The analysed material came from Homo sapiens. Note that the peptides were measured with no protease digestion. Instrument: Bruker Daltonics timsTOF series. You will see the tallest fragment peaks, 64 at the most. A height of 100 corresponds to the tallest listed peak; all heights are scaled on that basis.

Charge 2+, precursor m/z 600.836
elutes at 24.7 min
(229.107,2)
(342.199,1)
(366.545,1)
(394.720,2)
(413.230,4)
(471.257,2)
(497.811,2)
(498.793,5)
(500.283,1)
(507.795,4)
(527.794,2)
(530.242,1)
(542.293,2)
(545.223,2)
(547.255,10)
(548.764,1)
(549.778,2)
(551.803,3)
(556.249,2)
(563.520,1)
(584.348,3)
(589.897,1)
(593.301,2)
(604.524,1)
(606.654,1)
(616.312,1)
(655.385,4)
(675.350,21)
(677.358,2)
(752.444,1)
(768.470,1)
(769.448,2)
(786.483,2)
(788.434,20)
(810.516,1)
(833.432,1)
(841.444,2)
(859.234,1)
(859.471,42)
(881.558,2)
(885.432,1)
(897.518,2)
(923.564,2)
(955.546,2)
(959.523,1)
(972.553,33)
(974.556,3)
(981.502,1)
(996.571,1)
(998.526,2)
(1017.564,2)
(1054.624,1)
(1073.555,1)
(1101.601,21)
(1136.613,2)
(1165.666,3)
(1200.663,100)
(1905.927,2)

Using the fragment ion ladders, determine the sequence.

For precursor m/z 600.836 and charge 2+: neutral mass 1199.657 Da.

y series from the C-terminal end, starting value H2O + H+ (19.018):
y(n) 547.255: +528.237 = a gap, not read here
y(n) 675.350: +128.095 = K
y(n) 788.434: +113.084 = L/I
y(n) 859.471: +71.037 = A
y(n) 972.553: +113.082 = L/I
y(n) 1101.601: +129.048 = E
Difference between MH+ and the last y ion: 99.06 = V

b series (read from the N-terminus; start 1.007, a proton):
b(n) 342.199: +341.192 = a gap, not read here
b(n) 413.230: +71.031 = A
b(n) 810.516: +397.286 = a gap, not read here
b(n) 881.558: +71.042 = A
b(n) 996.571: +115.013 = D
From the end of the b ladder to the whole peptide (MH+, less water): 186.08 = W

Between the cleavages of b 810.516 and y 547.255, by the precursor mass: 156.10 = R

We match the spectrum to VEIAIKRADW, calculated mass 1199.666 Da. Note that the steps do not separate L from I.

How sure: near certain
Assignments:
  342.199 b(3)
  394.720 y(6)^2
  413.230 b(4)
  471.257 int(KRAD)
  498.793 b(9)^2
  542.293 y(9)-18^2
  547.255 y(4)
  675.350 y(5)
  788.434 y(6)
  810.516 b(7)
  841.444 y(7)-18
  859.471 y(7)
  881.558 b(8)
  972.553 y(8)
  996.571 b(9)
  1101.601 y(9)
  1200.663 prec